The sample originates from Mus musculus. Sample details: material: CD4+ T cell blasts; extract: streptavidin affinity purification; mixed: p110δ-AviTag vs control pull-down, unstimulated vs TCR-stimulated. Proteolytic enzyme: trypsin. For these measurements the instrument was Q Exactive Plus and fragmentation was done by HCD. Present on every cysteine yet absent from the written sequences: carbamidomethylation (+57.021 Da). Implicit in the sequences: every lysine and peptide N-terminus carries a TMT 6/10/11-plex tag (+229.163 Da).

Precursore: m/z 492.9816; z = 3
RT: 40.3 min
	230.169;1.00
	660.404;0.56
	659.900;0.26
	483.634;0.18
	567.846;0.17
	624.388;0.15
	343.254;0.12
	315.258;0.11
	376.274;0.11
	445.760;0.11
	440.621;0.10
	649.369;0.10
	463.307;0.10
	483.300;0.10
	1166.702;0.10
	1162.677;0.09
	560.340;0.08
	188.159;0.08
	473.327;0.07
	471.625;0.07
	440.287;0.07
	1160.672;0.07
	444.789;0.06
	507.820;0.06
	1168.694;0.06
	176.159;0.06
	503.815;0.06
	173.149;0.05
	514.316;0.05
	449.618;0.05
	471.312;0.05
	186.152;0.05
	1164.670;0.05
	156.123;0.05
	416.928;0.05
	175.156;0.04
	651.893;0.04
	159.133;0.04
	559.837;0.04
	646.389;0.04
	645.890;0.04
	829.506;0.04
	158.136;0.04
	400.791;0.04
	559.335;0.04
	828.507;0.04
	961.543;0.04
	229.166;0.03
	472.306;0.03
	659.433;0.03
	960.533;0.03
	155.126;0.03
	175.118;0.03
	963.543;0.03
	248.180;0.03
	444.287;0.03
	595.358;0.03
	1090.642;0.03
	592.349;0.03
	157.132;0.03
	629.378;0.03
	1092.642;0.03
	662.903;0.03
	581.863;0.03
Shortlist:
* IQKGESK - very high, 99%
Formula: C57[13C]12H120N13[15N]3O18
Monoisotopic mass: 1475.9280 Da
Error: -3.4 ppm
Intensity explained: 36%
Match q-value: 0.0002
Neutral mass: 1475.923 Da
Assigned peaks: 230.17 whole tag; 315.26 a1+; 343.25 b1+; 376.27 y1+; 463.31 y2+; 471.31 b2+; 503.82 y5++; 507.82 b5++; 559.34 y6-NH3++; 559.84 y6-NH3++ 13C; 567.85 y6++; 592.35 y3+; 649.37 y4+